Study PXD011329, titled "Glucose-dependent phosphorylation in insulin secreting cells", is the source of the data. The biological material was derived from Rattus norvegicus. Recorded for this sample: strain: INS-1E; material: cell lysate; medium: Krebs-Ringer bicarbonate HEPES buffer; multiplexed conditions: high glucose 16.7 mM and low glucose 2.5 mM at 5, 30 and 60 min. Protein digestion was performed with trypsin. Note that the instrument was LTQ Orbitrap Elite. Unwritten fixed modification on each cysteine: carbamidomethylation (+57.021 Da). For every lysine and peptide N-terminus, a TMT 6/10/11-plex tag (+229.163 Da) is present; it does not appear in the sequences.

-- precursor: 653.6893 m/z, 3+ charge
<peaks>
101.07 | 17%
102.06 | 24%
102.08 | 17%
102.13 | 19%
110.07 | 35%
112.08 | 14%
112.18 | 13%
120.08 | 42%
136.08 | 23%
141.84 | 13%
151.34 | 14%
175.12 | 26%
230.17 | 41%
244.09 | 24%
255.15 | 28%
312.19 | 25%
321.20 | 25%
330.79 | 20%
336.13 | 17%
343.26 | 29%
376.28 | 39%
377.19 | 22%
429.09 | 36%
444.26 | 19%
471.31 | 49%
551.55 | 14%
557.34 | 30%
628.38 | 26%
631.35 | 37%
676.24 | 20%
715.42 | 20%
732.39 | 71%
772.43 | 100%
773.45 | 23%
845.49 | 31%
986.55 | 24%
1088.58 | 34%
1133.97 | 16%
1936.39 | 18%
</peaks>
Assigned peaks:
- imm. Q, 101.07
- y1+, 175.12
- tag ion, 230.17
- internal-QD, 244.09
- y2-NH3+, 255.15
- b1+, 343.26
- y4+, 444.26
- b2+, 471.31
- y5+, 557.34
- y6+, 628.38
- b3+, 631.35
- y7+, 715.42
- b4+, 732.39
- y8+, 772.43
- b5+, 845.49
- y10+, 986.55
- b7+, 1088.58
Top candidate: IQCTLQDVGSALATPR - very strong, 99%
Chemical formula: C80[13C]4H144N23[15N]O27S; Calculated monoisotopic mass: 1958.0458 Da; Explained intensity: 55%; Bond coverage: 13 of 15; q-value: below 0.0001